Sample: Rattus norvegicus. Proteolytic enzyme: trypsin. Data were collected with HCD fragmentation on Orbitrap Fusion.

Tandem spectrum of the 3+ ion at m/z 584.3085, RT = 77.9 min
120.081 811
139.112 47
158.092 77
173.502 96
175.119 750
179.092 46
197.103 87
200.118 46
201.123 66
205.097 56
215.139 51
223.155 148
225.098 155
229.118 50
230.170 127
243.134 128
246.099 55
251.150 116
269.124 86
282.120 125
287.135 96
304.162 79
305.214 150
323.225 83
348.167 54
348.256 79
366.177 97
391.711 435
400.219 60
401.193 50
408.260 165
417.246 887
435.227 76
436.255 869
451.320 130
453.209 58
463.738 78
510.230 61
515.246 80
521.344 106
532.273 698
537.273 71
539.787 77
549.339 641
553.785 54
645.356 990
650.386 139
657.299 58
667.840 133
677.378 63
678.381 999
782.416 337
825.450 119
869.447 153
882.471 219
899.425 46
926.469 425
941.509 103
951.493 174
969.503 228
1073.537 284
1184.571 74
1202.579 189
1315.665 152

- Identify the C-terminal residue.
  It is arginine (R).

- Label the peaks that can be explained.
  - imm F, 120.081
- y1-NH3, 158.092
- y1, 175.119
- internal SH-CO, 197.103
- internal LD-CO, 201.123
- internal FG, 205.097
- internal LE-CO, 215.139
- internal HL-CO, 223.155
- internal SH, 225.098
- internal LD, 229.118
- internal LE, 243.134
- internal HL, 251.150
- internal GSH, 282.120
- y2-NH3, 287.135
- y2, 304.162
- cleaved tag, 305.214
- internal HLD, 366.177
- y6²⁺, 391.711
- y3-NH3, 400.219
- a1, 408.260
- y3, 417.246
- y7²⁺, 435.227
- b1, 436.255
- internal SHLD, 453.209
- y8²⁺, 463.738
- y4-NH3, 515.246
- a2, 521.344
- y4, 532.273
- y9²⁺, 537.273
- b2, 549.339
- b7²⁺, 553.785
- y5, 645.356
- a3, 650.386
- b9²⁺, 667.840
- b3, 678.381
- y6, 782.416
- b4, 825.450
- y7, 869.447
- b5, 882.471
- y8, 926.469
- a6, 941.509
- b6-H2O, 951.493
- b6, 969.503
- y9, 1073.537
- y10-H2O, 1184.571
- y10, 1202.579
- y11, 1315.665

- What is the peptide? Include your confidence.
  (+304.21)-MLEFGSHLDLER
Est. probability: 0.99

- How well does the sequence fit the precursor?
  The theoretical value, m/z 584.3088, yields a relative error of -0.4 ppm.

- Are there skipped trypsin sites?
  Zero missed sites.

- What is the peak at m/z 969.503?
  m/z 969.503 is assigned as b6, that is, the first 6 residues (MLEFGS), charge 1+.

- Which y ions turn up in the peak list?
  y1, y2, y3, y4, y5, y6, y7, y8, y9, y10 and y11.